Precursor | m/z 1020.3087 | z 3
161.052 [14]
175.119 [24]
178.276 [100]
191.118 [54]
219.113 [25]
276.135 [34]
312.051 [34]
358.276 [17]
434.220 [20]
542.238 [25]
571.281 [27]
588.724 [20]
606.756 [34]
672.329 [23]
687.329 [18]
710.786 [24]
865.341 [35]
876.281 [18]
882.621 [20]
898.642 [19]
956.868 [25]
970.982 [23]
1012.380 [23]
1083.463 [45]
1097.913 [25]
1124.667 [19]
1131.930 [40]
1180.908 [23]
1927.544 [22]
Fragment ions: none made
Candidate sequences: no reliable match

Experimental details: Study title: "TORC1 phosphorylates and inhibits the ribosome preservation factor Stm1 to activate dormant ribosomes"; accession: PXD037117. Organisms in this study: Saccharomyces cerevisiae and Homo sapiens. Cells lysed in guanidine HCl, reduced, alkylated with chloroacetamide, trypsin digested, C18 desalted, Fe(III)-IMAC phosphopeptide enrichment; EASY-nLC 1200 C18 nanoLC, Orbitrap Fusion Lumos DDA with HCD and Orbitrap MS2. Conditions of this sample: extract: phosphopeptides (Fe(III)-IMAC enrichment). Spectrometer: Orbitrap Fusion Lumos.